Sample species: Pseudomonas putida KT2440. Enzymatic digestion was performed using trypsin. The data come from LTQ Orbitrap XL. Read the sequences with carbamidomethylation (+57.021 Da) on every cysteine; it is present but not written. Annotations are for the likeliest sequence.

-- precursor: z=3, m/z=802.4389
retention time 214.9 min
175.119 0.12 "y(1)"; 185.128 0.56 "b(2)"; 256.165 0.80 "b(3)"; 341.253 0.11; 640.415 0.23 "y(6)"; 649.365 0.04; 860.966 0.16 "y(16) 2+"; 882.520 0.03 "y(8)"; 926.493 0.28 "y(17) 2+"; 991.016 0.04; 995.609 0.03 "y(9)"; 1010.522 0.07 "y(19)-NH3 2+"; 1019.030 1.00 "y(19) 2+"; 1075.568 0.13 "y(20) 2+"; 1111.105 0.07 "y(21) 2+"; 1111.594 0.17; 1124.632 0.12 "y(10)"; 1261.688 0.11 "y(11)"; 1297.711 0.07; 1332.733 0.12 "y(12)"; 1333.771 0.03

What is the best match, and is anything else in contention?
LAAIGQMSTSIAHELNQPLAALR
Assignment confidence: near certain, 99%

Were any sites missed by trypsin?
None.

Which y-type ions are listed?
y1, y6, y8, y9, y10, y11, y12, y16, y17, y19, y20 and y21.

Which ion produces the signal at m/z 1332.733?
m/z 1332.733: y(12), the last 12 residues (AHELNQPLAALR), charge 1+.

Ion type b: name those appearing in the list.
b2 and b3.